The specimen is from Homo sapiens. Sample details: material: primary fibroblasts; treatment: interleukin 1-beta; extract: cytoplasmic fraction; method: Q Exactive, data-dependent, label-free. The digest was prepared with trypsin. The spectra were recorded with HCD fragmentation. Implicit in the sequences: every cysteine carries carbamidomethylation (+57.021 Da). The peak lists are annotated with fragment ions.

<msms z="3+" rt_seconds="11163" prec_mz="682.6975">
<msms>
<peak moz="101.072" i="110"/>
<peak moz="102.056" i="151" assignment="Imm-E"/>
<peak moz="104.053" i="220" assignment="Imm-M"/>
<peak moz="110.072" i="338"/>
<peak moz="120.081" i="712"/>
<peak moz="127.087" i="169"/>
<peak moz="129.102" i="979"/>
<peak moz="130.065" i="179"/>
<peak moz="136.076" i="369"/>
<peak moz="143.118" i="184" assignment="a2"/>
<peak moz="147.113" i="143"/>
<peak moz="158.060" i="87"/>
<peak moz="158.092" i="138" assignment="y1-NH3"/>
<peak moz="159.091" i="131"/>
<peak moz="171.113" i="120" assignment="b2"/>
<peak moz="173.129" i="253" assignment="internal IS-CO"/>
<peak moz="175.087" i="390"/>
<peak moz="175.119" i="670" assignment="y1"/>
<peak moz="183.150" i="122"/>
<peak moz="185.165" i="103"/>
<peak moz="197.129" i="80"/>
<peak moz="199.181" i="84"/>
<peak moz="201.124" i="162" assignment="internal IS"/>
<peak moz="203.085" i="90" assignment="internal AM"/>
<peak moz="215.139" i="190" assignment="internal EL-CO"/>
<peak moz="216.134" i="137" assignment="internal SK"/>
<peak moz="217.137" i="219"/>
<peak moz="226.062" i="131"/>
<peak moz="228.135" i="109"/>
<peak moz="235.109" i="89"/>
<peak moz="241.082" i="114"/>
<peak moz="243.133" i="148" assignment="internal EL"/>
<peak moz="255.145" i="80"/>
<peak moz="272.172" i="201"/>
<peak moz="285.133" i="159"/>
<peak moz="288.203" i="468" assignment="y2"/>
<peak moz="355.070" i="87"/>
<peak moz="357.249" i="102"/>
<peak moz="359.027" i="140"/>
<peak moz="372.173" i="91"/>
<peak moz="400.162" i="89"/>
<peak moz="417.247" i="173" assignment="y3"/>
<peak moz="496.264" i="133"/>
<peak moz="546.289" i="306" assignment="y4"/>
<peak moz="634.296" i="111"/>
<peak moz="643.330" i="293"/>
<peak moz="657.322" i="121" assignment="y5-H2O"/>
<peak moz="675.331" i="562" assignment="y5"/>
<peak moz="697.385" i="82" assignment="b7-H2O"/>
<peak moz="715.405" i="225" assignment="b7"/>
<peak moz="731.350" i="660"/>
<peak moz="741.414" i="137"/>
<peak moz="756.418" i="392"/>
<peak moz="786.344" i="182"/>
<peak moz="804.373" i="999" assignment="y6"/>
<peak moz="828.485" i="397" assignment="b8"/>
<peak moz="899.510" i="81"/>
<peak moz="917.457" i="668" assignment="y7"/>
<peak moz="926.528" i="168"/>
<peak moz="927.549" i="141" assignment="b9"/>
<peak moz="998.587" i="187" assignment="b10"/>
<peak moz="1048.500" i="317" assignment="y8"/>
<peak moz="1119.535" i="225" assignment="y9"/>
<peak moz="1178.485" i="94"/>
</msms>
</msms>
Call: IGISKSELVAMLEEEELR (99%)
Mods: none; Molecular formula: C88H152N22O31S; Calculated monoisotopic mass: 2045.0715 Da; Explained intensity: 48%; Backbone bonds with an ion: 12 of 17; Order not fixed by the main ion series: I1-G2, I3-E7